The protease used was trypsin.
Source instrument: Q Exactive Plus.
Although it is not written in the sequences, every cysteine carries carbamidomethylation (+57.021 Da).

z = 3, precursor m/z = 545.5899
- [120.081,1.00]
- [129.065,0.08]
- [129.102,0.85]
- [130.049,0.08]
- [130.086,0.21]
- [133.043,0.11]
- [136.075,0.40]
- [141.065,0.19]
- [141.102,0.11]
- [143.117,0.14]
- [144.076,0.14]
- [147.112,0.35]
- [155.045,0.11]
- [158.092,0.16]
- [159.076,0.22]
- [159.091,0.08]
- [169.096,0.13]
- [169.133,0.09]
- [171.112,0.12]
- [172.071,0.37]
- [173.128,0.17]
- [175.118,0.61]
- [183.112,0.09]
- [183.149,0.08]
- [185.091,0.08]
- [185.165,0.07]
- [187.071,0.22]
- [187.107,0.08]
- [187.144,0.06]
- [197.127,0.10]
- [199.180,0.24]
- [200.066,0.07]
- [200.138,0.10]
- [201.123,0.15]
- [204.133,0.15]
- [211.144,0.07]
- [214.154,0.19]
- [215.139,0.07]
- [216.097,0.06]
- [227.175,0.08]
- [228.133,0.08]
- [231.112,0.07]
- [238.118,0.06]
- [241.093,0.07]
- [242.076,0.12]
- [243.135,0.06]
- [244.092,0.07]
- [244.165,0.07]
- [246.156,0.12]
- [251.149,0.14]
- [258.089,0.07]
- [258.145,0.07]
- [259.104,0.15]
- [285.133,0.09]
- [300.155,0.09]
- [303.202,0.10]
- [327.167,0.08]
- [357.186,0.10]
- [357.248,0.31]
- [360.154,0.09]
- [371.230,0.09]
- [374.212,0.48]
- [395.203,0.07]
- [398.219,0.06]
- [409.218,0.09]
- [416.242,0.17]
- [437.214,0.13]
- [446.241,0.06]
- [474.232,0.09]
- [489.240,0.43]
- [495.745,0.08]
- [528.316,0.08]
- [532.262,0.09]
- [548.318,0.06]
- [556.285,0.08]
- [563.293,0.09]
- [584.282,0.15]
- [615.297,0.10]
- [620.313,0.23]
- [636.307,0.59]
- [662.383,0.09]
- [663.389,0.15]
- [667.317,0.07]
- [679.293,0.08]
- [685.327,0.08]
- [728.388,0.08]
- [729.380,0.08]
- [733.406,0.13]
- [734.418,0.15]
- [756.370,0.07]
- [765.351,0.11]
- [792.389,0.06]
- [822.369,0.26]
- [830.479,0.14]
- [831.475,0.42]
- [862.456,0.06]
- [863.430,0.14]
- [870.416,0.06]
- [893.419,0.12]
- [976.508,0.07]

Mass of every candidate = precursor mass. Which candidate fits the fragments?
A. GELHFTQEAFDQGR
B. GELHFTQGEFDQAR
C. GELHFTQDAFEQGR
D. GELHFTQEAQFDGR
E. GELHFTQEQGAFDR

B, that is, GELHFTQGEFDQAR. Looking at matched b and y ions, we get 8 for A, 13 for B, 9 for C, 7 for D and 7 for E.

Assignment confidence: high, 99%
Annotation:
ion	m/z
y1	175.118
y2	246.156
y3	374.212
y4	489.240
y5	636.307
y6	765.351
y7	822.369
b2	187.071
b3	300.155
b4	437.214
b5	584.282
b6	685.327
b8	870.416
y1-NH3	158.092
y3-NH3	357.186
b6-H2O	667.317
a2	159.076
a4	409.218
a5	556.285
internal-LHF	398.219
imm. F	120.081